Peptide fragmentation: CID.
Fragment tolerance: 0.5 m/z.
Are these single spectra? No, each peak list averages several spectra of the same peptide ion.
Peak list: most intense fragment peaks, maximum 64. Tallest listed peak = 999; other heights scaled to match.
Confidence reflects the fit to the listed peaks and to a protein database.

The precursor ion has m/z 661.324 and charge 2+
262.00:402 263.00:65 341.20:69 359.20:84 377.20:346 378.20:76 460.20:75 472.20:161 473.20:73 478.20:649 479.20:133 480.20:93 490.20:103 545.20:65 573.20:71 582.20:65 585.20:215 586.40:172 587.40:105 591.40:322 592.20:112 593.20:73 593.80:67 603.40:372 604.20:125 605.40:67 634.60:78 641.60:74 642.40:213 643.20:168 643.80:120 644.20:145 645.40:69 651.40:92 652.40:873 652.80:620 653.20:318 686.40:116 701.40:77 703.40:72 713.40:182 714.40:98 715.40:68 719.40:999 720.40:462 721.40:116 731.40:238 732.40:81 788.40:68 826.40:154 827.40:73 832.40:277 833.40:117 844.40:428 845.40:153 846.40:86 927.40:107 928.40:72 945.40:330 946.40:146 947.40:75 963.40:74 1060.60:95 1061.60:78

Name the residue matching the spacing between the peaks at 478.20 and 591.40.
Observed 113.20, residue mass 113.08, matched to leucine or isoleucine (L/I).

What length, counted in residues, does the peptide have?
The peptide is 13 residues long.

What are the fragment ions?
* 262.00 = y2
* 341.20 = b4-H2O
* 359.20 = b4
* 377.20 = y3
* 378.20 = y3 13C
* 460.20 = y4-H2O
* 472.20 = b5-H2O
* 478.20 = y4
* 479.20 = y4 13C
* 490.20 = b5
* 582.20 = y11^2
* 585.20 = b6-H2O
* 591.40 = y5
* 603.40 = b6
* 642.40 = b7-H2O
* 652.40 = precursor-H2O^2
* 701.40 = y7-H2O
* 703.40 = a8
* 713.40 = b8-H2O
* 714.40 = b8-H2O 13C
* 719.40 = y7
* 720.40 = y7 13C
* 731.40 = b8
* 732.40 = b8 13C
* 826.40 = b9-H2O
* 827.40 = b9-H2O 13C
* 832.40 = y8
* 833.40 = y8 13C
* 844.40 = b9
* 845.40 = b9 13C
* 927.40 = b10-H2O
* 928.40 = b10-H2O 13C
* 945.40 = b10
* 946.40 = b10 13C
* 963.40 = y9
* 1060.60 = b11
* 1061.60 = b11 13C

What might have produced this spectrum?
SAEAMLGALTDSR (confident)

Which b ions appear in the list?
b4, b5, b6, b8, b9, b10 and b11.

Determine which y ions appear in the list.
y2, y3, y4, y5, y7, y8, y9 and y11.